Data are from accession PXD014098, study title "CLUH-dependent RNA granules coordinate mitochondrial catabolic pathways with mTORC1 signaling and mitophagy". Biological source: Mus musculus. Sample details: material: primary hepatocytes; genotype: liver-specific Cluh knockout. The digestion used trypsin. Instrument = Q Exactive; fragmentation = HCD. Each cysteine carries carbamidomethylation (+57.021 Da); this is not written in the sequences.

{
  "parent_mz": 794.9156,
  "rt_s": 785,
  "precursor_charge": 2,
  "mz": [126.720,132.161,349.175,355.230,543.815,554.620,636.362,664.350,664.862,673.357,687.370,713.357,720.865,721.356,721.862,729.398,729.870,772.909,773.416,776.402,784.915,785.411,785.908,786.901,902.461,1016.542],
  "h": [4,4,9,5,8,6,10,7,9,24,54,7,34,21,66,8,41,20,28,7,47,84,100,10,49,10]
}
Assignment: KDRVHHEPQLSDK, probability 0.99
Calculated mass: 1587.8118 Da
Error: +3.1 ppm
Intensity explained: 53%
Bonds covered: 7 of 12
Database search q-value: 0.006
Organism: Mus musculus
Peak identities: y3 349.175 | b5 636.362 | b11^2+ 664.350 | y11^2+ 673.357 | y6 687.370 | b12-NH3^2+ 713.357 | b12^2+ 721.862 | b6 773.416 | parent-H2O^2+ 785.908 | b7 902.461